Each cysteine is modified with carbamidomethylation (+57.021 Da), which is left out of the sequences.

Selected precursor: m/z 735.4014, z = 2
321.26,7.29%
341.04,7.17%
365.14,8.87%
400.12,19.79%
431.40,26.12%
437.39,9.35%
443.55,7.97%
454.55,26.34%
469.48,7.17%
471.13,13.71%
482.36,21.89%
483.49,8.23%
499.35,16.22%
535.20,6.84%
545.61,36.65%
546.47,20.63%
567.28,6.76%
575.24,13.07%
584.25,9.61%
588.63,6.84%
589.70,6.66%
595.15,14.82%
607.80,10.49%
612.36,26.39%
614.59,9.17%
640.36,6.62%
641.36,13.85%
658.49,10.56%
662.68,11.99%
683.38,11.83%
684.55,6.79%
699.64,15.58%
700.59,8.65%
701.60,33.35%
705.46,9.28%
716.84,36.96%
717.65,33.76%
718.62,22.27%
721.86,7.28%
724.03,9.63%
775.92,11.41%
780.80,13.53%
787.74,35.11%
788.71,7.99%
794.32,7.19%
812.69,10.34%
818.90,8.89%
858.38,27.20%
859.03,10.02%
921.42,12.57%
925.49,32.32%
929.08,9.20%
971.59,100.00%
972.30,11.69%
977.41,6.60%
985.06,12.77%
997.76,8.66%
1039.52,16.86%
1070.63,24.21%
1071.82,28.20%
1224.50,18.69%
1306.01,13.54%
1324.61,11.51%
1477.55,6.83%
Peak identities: 971.59 y9, 545.61 y5, 787.74 y7, 925.49 b9, 858.38 y8, 612.36 b6, 431.40 y4, 1070.63 y10, 482.36 b5-NH3, 400.12 b4, 1224.50 b12, 1039.52 b10, 499.35 b5, 595.15 b6-NH3, 641.36 y6-NH3, 471.13 a5, 683.38 b7, 658.49 y6, 584.25 a6, 483.49 b5-NH3 iso1, 788.71 y7 iso1, 794.32 b8-H2O, 684.55 b7 iso1
Sequence: N(+0.98)GNLVLAELNGQVK, probability 85%; or NGN(+0.98)LVLAELNGQVK, probability 15%
The peaks do not settle the modification site.
Molecular formula: C63H108N18O22; Monoisotopic mass: 1468.7886 Da; Intensity explained: 49%; Cleavages seen: 8 of 13; Source protein: EP1-like glycoprotein 1 (At1g78820, Q9ZVA1); Taxon: Arabidopsis thaliana; Neutral mass: 1468.788 Da; Stretches of unproven order: N1-L4, G11-Q12, V13-K14

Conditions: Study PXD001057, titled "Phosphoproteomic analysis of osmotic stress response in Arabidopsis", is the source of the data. This one is from Arabidopsis thaliana. Sample conditions: strain: Columbia-0; genotype: wild type; time: 10 d growth, 5 min treatment; medium: modified Murashige and Skoog liquid medium with 1% sucrose; extract: soluble fraction, phosphopeptides enriched by TiO2; fraction: SCX fraction 6. Which instrument? LTQ Orbitrap. MS2 resolution: low (0.5 m/z tolerance).